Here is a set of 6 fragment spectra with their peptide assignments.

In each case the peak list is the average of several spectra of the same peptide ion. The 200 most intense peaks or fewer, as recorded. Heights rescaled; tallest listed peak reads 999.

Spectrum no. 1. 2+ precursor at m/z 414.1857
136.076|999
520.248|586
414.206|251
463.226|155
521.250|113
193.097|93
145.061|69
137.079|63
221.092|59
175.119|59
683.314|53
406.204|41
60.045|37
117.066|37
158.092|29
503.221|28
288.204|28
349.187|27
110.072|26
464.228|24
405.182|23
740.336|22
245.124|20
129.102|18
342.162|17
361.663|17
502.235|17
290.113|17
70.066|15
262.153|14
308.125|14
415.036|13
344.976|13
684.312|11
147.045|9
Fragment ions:
m/z 175.119: y1+
m/z 262.153: y2+
m/z 349.187: y3+
m/z 406.204: y4+
m/z 463.226: y5+
m/z 520.248: y6+
m/z 683.314: y7+
m/z 342.162: y7++
m/z 740.336: y8+
m/z 145.061: b2+
m/z 308.125: b3+
m/z 158.092: y1-NH3+
m/z 245.124: y2-NH3+
m/z 502.235: y6-H2O+
m/z 503.221: y6-NH3+
m/z 361.663: y8-H2O++
m/z 290.113: b3-H2O+
m/z 60.045: a1+
m/z 117.066: a2+
m/z 405.182: precursor-H2O++
m/z 193.097: GY-CO internal
m/z 221.092: GY internal
m/z 136.076: imm Y
m/z 137.079: imm Y isotope
m/z 464.228: y5+ isotope
m/z 521.250: y6+ isotope
m/z 684.312: y7+ isotope
Putative peptide: SGYGGGSSR [0.99]
Theoretical neutral mass: 826.3569 Da
Intensity explained: 88%
Backbone bonds with an ion: 8 of 8
Species: Homo sapiens

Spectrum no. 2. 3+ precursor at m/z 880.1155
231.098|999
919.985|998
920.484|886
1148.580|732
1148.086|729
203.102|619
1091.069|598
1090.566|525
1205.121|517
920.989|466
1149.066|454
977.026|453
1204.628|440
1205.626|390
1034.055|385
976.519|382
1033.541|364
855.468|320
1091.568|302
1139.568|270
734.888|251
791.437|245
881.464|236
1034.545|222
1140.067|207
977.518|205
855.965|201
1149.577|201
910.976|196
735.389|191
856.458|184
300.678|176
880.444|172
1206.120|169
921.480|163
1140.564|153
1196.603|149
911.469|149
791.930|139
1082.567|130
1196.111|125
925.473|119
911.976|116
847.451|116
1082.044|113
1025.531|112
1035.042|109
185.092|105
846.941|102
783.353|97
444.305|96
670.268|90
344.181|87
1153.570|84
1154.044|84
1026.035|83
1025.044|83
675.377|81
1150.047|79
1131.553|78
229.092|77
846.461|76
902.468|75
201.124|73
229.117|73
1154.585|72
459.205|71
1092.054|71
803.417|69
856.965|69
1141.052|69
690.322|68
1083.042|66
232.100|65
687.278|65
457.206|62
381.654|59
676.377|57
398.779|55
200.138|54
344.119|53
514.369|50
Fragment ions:
m/z 444.305: y3+
m/z 734.888: y12++
m/z 791.437: y13++
m/z 855.468: y14++
m/z 919.985: y15++
m/z 976.519: y16++
m/z 1033.541: y17++
m/z 1090.566: y18++
m/z 1148.086: y19++
m/z 1204.628: y20++
m/z 803.417: y20+++
m/z 231.098: b2+
m/z 344.181: b3+
m/z 459.205: b4+
m/z 687.278: b6+
m/z 846.461: y14-H2O++
m/z 846.941: y14-NH3++
m/z 910.976: y15-H2O++
m/z 1025.044: y17-NH3++
m/z 1082.044: y18-NH3++
m/z 1139.568: y19-NH3++
m/z 1196.111: y20-NH3++
m/z 670.268: b6-NH3+
m/z 783.353: b7-NH3+
m/z 203.102: a2+
m/z 201.124: IS internal
m/z 229.092: NN internal
m/z 229.117: ID internal
m/z 344.119: DNN internal
m/z 457.206: IDNN internal
m/z 232.100: b2+ isotope
m/z 735.389: y12++ isotope
m/z 791.930: y13++ isotope
m/z 847.451: y14-NH3++ isotope
m/z 855.965: y14++ isotope
m/z 856.458: y14++ 2nd isotope
m/z 856.965: y14++ 3rd isotope
m/z 911.469: y15-H2O++ isotope
m/z 911.976: y15-H2O++ 2nd isotope
m/z 920.484: y15++ isotope
m/z 920.989: y15++ 2nd isotope
m/z 921.480: y15++ 3rd isotope
m/z 977.026: y16++ isotope
m/z 977.518: y16++ 2nd isotope
m/z 1025.531: y17-NH3++ isotope
m/z 1026.035: y17-NH3++ 2nd isotope
m/z 1034.055: y17++ isotope
m/z 1034.545: y17++ 2nd isotope
m/z 1035.042: y17++ 3rd isotope
m/z 1091.069: y18++ isotope
m/z 1091.568: y18++ 2nd isotope
m/z 1092.054: y18++ 3rd isotope
m/z 1140.067: y19-NH3++ isotope
m/z 1140.564: y19-NH3++ 2nd isotope
m/z 1141.052: y19-NH3++ 3rd isotope
m/z 1148.580: y19++ isotope
m/z 1149.066: y19++ 2nd isotope
m/z 1149.577: y19++ 3rd isotope
m/z 1196.603: y20-NH3++ isotope
m/z 1205.121: y20++ isotope
m/z 1205.626: y20++ 2nd isotope
m/z 1206.120: y20++ 3rd isotope
Putative peptide: TEIDNNIEQISSYKSEITELRR [0.90]
Theoretical neutral mass: 2637.3246 Da
Intensity explained: 89%
Backbone bonds with an ion: 10 of 21
Species: Homo sapiens

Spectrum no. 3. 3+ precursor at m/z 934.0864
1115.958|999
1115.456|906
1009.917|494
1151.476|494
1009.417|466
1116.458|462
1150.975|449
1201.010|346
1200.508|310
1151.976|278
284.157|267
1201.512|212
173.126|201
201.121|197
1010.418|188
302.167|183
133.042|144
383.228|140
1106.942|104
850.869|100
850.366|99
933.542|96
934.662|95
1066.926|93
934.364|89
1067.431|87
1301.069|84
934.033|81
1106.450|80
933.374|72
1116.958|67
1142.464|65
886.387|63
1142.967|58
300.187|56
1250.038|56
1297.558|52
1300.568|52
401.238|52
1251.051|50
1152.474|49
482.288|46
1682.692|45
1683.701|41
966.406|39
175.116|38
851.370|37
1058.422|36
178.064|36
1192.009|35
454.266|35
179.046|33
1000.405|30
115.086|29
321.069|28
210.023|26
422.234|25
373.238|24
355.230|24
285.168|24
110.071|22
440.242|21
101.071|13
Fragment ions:
m/z 175.116: y1+
m/z 850.366: y15++
m/z 1009.417: y18++
m/z 1066.926: y19++
m/z 1115.456: y20++
m/z 1150.975: y21++
m/z 1200.508: y22++
m/z 1250.038: y23++
m/z 1300.568: y24++
m/z 201.121: b2+
m/z 302.167: b3+
m/z 401.238: b4+
m/z 1297.558: y12-NH3+
m/z 1682.692: y15-NH3+
m/z 1000.405: y18-H2O++
m/z 1058.422: y19-NH3++
m/z 1106.450: y20-H2O++
m/z 1142.464: y21-NH3++
m/z 1192.009: y22-NH3++
m/z 284.157: b3-H2O+
m/z 383.228: b4-H2O+
m/z 173.126: a2+
m/z 373.238: a4+
m/z 300.187: TVV internal
m/z 101.071: imm Q
m/z 133.042: imm C(cam)
m/z 850.869: y15++ isotope
m/z 851.370: y15++ 2nd isotope
m/z 1009.917: y18++ isotope
m/z 1010.418: y18++ 2nd isotope
m/z 1067.431: y19++ isotope
m/z 1106.942: y20-H2O++ isotope
m/z 1115.958: y20++ isotope
m/z 1116.458: y20++ 2nd isotope
m/z 1116.958: y20++ 3rd isotope
m/z 1142.967: y21-NH3++ isotope
m/z 1151.476: y21++ isotope
m/z 1151.976: y21++ 2nd isotope
m/z 1152.474: y21++ 3rd isotope
m/z 1201.010: y22++ isotope
m/z 1201.512: y22++ 2nd isotope
m/z 1301.069: y24++ isotope
m/z 1683.701: y15-NH3+ isotope
Putative peptide: SITVVAPDSC[+57.0215]APC[+57.0215]QPRSSSFSC[+57.0215]GSSR [0.90]
Theoretical neutral mass: 2799.2374 Da
Intensity explained: 90%
Backbone bonds with an ion: 9 of 25
Species: Homo sapiens

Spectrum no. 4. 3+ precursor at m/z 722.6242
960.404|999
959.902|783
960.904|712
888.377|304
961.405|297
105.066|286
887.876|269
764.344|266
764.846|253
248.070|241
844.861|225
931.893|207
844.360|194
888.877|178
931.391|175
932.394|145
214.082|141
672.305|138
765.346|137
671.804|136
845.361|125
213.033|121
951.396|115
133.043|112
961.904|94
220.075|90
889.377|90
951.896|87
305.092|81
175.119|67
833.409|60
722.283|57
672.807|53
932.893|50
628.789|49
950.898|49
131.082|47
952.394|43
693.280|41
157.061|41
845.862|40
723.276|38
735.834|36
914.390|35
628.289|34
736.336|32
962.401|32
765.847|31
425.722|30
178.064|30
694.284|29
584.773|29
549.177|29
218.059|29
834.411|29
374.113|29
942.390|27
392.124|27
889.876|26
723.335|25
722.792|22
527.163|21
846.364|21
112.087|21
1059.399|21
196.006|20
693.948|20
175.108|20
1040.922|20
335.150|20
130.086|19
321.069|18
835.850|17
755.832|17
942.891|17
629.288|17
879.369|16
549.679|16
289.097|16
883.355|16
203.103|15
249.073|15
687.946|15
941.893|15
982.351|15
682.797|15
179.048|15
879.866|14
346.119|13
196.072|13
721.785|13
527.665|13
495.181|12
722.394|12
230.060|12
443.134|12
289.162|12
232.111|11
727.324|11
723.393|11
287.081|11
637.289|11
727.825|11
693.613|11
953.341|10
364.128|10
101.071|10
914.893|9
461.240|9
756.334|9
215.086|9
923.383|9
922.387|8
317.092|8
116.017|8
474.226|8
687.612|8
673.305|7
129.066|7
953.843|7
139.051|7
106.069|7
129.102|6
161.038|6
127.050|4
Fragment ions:
m/z 175.119: y1+
m/z 425.722: y6++
m/z 461.240: y7++
m/z 584.773: y9++
m/z 628.289: y10++
m/z 671.804: y11++
m/z 735.834: y12++
m/z 764.344: y13++
m/z 844.360: y14++
m/z 887.876: y15++
m/z 931.391: y16++
m/z 959.902: y17++
m/z 693.613: y18+++
m/z 248.070: b2+
m/z 305.092: b3+
m/z 392.124: b4+
m/z 474.226: y3-NH3+
m/z 637.289: y4-NH3+
m/z 833.409: y6-NH3+
m/z 727.324: y12-NH3++
m/z 755.832: y13-NH3++
m/z 835.850: y14-NH3++
m/z 879.369: y15-NH3++
m/z 922.387: y16-H2O++
m/z 950.898: y17-H2O++
m/z 951.396: y17-NH3++
m/z 230.060: b2-H2O+
m/z 287.081: b3-H2O+
m/z 374.113: b4-H2O+
m/z 220.075: a2+
m/z 364.128: a4+
m/z 218.059: C[+57.0215]G internal
m/z 346.119: C[+57.0215]GQ internal
m/z 101.071: imm Q
m/z 112.087: imm R-NH3
m/z 133.043: imm C(cam)
m/z 249.073: b2+ isotope
m/z 628.789: y10++ isotope
m/z 629.288: y10++ 2nd isotope
m/z 672.305: y11++ isotope
m/z 672.807: y11++ 2nd isotope
m/z 673.305: y11++ 3rd isotope
m/z 693.948: y18+++ isotope
m/z 694.284: y18+++ 2nd isotope
m/z 727.825: y12-NH3++ isotope
m/z 736.336: y12++ isotope
m/z 756.334: y13-NH3++ isotope
m/z 764.846: y13++ isotope
m/z 765.346: y13++ 2nd isotope
m/z 765.847: y13++ 3rd isotope
m/z 834.411: y6-NH3+ isotope
m/z 844.861: y14++ isotope
m/z 845.361: y14++ 2nd isotope
m/z 845.862: y14++ 3rd isotope
m/z 879.866: y15-NH3++ isotope
m/z 888.377: y15++ isotope
m/z 888.877: y15++ 2nd isotope
m/z 889.377: y15++ 3rd isotope
m/z 931.893: y16++ isotope
m/z 932.394: y16++ 2nd isotope
m/z 932.893: y16++ 3rd isotope
m/z 951.896: y17-NH3++ isotope
m/z 952.394: y17-NH3++ 2nd isotope
m/z 960.404: y17++ isotope
m/z 960.904: y17++ 2nd isotope
m/z 961.405: y17++ 3rd isotope
Putative peptide: SC[+57.0215]GSSC[+57.0215]GQSSSC[+57.0215]APVYC[+57.0215]RR [0.99]
Theoretical neutral mass: 2164.8507 Da
Intensity explained: 82%
Backbone bonds with an ion: 13 of 18

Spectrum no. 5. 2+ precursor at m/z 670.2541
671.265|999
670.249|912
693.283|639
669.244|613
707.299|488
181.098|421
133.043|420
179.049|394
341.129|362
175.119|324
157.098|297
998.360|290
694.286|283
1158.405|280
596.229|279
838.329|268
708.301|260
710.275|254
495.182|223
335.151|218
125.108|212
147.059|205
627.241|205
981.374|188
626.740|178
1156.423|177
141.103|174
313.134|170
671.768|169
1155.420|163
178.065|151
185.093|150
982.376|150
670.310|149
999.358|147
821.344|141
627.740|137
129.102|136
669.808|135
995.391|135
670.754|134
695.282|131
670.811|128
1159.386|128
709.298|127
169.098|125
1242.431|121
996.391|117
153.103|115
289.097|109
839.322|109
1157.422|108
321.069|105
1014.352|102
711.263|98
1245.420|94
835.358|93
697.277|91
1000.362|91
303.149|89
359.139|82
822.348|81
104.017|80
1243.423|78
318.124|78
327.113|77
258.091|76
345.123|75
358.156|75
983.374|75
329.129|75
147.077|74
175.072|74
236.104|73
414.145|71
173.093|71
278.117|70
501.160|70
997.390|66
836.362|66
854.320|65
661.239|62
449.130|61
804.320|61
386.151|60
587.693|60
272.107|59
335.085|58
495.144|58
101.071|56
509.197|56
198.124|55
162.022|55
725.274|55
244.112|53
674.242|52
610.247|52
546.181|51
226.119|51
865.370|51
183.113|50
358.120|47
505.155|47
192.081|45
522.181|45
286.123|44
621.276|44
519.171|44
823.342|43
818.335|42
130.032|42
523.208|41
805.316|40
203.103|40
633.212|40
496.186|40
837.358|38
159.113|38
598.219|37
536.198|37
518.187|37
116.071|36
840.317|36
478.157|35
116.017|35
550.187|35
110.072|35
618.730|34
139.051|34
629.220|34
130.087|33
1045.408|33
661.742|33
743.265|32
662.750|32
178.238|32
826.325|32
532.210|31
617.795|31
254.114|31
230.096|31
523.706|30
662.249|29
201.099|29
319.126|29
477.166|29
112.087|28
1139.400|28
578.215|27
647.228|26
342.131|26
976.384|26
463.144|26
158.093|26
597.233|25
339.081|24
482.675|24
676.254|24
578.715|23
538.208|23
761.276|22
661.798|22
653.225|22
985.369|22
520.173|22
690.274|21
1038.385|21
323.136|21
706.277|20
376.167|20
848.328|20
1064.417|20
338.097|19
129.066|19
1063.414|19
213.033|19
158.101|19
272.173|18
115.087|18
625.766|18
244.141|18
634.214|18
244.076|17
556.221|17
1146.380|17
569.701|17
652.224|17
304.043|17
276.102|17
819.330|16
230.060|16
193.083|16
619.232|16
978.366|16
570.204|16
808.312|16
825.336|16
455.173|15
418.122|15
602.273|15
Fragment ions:
m/z 175.119: y1+
m/z 335.151: y2+
m/z 495.182: y3+
m/z 596.229: y4+
m/z 693.283: y5+
m/z 821.344: y6+
m/z 981.374: y7+
m/z 359.139: b3+
m/z 519.171: b4+
m/z 647.228: b5+
m/z 158.093: y1-NH3+
m/z 318.124: y2-NH3+
m/z 477.166: y3-H2O+
m/z 478.157: y3-NH3+
m/z 578.215: y4-H2O+
m/z 676.254: y5-NH3+
m/z 804.320: y6-NH3+
m/z 482.675: y7-NH3++
m/z 181.098: b2-H2O+
m/z 341.129: b3-H2O+
m/z 501.160: b4-H2O+
m/z 629.220: b5-H2O+
m/z 619.232: a5+
m/z 670.249: precursor++
m/z 386.151: C[+57.0215]QP internal
m/z 449.130: C[+57.0215]C[+57.0215]Q internal
m/z 546.181: C[+57.0215]C[+57.0215]QP internal
m/z 101.071: imm Q
m/z 112.087: imm R-NH3
m/z 133.043: imm C(cam)
m/z 319.126: y2-NH3+ isotope
m/z 342.131: b3-H2O+ isotope
m/z 496.186: y3+ isotope
m/z 520.173: b4+ isotope
m/z 597.233: y4+ isotope
m/z 670.754: precursor++ isotope
m/z 694.286: y5+ isotope
m/z 695.282: y5+ 2nd isotope
m/z 805.316: y6-NH3+ isotope
m/z 822.348: y6+ isotope
m/z 823.342: y6+ 2nd isotope
m/z 982.376: y7+ isotope
m/z 983.374: y7+ 2nd isotope
Putative peptide: PTC[+57.0215]C[+57.0215]QPTC[+57.0215]C[+57.0215]R [0.99]
Theoretical neutral mass: 1338.4937 Da
Intensity explained: 32%
Backbone bonds with an ion: 7 of 9
Species: Homo sapiens

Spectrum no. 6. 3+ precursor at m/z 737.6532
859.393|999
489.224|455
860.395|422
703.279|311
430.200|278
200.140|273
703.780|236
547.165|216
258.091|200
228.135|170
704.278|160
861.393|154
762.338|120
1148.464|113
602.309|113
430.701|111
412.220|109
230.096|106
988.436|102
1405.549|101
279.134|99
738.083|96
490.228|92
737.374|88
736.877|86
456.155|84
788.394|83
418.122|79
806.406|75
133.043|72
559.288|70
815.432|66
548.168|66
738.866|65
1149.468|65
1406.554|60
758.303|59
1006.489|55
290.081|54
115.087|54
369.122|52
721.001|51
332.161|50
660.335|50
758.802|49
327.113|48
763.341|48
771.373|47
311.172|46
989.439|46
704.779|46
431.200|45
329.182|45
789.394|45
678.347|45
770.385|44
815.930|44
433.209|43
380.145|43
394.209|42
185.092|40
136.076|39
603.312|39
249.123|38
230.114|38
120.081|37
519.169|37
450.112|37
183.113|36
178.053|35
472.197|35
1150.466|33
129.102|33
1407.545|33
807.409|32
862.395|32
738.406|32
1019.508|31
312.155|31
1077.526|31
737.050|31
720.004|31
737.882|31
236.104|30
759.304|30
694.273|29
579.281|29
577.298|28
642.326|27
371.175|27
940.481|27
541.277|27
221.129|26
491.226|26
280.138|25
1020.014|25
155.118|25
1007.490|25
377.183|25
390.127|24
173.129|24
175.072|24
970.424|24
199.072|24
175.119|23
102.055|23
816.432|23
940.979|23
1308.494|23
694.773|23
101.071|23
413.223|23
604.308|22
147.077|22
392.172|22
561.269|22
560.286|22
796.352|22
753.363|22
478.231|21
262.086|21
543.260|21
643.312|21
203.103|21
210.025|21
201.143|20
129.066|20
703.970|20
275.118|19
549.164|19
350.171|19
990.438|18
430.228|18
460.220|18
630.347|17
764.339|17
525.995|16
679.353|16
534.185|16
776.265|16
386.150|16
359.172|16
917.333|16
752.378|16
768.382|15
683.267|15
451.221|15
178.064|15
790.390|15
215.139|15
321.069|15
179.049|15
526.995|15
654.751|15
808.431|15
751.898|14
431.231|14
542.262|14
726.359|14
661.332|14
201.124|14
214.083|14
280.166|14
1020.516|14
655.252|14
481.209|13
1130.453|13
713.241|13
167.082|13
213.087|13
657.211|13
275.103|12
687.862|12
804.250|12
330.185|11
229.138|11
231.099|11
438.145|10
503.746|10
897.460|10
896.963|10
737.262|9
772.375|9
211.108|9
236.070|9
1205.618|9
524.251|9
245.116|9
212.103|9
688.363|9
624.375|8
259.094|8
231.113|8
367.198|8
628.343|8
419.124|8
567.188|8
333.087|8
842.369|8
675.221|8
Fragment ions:
m/z 179.049: y1+
m/z 236.070: y2+
m/z 392.172: y3+
m/z 489.224: y4+
m/z 245.116: y4++
m/z 602.309: y5+
m/z 762.338: y6+
m/z 859.393: y7+
m/z 430.200: y7++
m/z 988.436: y8+
m/z 1148.464: y9+
m/z 1308.494: y10+
m/z 654.751: y10++
m/z 1405.549: y11+
m/z 703.279: y11++
m/z 228.135: b2+
m/z 329.182: b3+
m/z 430.228: b4+
m/z 577.298: b5+
m/z 678.347: b6+
m/z 806.406: b7+
m/z 472.197: y4-NH3+
m/z 842.369: y7-NH3+
m/z 970.424: y8-H2O+
m/z 1130.453: y9-H2O+
m/z 694.273: y11-H2O++
m/z 758.303: y12-H2O++
m/z 211.108: b2-NH3+
m/z 311.172: b3-H2O+
m/z 312.155: b3-NH3+
m/z 412.220: b4-H2O+
m/z 559.288: b5-H2O+
m/z 660.335: b6-H2O+
m/z 788.394: b7-H2O+
m/z 200.140: a2+
m/z 185.092: TT-H2O internal
m/z 203.103: TT internal
m/z 212.103: TQ-H2O internal
m/z 215.139: LT internal
m/z 221.129: TF-CO internal
m/z 230.096: PC[+57.0215]-CO internal
m/z 230.114: TQ internal
m/z 231.113: TF-H2O internal
m/z 249.123: TF internal
m/z 258.091: PC[+57.0215] internal
m/z 262.086: C[+57.0215]E-CO internal
m/z 290.081: C[+57.0215]E internal
m/z 321.069: C[+57.0215]C[+57.0215] internal
m/z 332.161: TTF-H2O internal
m/z 350.171: TTF internal
m/z 359.172: FTQ-H2O internal
m/z 371.175: PC[+57.0215]L internal
m/z 377.183: FTQ internal
m/z 386.150: QPC[+57.0215] internal
m/z 418.122: PC[+57.0215]C[+57.0215] internal
m/z 450.112: C[+57.0215]C[+57.0215]E internal
m/z 451.221: TTFT internal
m/z 478.231: TFTQ internal
m/z 547.165: PC[+57.0215]C[+57.0215]E internal
m/z 804.250: PC[+57.0215]C[+57.0215]EPC[+57.0215] internal
m/z 101.071: imm Q
m/z 102.055: imm E
m/z 120.081: imm F
m/z 133.043: imm C(cam)
m/z 201.143: a2+ isotope
m/z 229.138: b2+ isotope
m/z 231.099: PC[+57.0215]-CO internal isotope
m/z 259.094: PC[+57.0215] internal isotope
m/z 330.185: b3+ isotope
m/z 413.223: b4-H2O+ isotope
m/z 419.124: PC[+57.0215]C[+57.0215] internal isotope
m/z 430.701: y7++ isotope
m/z 431.200: y7++ 2nd isotope
m/z 490.228: y4+ isotope
m/z 491.226: y4+ 2nd isotope
m/z 548.168: PC[+57.0215]C[+57.0215]E internal isotope
m/z 549.164: PC[+57.0215]C[+57.0215]E internal 2nd isotope
m/z 560.286: b5-H2O+ isotope
m/z 603.312: y5+ isotope
m/z 604.308: y5+ 2nd isotope
m/z 655.252: y10++ isotope
m/z 661.332: b6-H2O+ isotope
m/z 679.353: b6+ isotope
m/z 694.773: y11-H2O++ isotope
m/z 703.780: y11++ isotope
m/z 704.278: y11++ 2nd isotope
m/z 704.779: y11++ 3rd isotope
m/z 758.802: y12-H2O++ isotope
m/z 759.304: y12-H2O++ 2nd isotope
m/z 763.341: y6+ isotope
m/z 764.339: y6+ 2nd isotope
m/z 789.394: b7-H2O+ isotope
m/z 790.390: b7-H2O+ 2nd isotope
m/z 807.409: b7+ isotope
m/z 860.395: y7+ isotope
m/z 861.393: y7+ 2nd isotope
m/z 862.395: y7+ 3rd isotope
m/z 989.439: y8+ isotope
m/z 990.438: y8+ 2nd isotope
m/z 1149.468: y9+ isotope
m/z 1150.466: y9+ 2nd isotope
m/z 1406.554: y11+ isotope
m/z 1407.545: y11+ 2nd isotope
Putative peptide: NLTTFTQPC[+57.0215]C[+57.0215]EPC[+57.0215]LPRGC[+57.0215] [0.99]
Theoretical neutral mass: 2209.9377 Da
Intensity explained: 74%
Backbone bonds with an ion: 16 of 17

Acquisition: Sample source (organism): Homo sapiens. Fragmentation mode: HCD.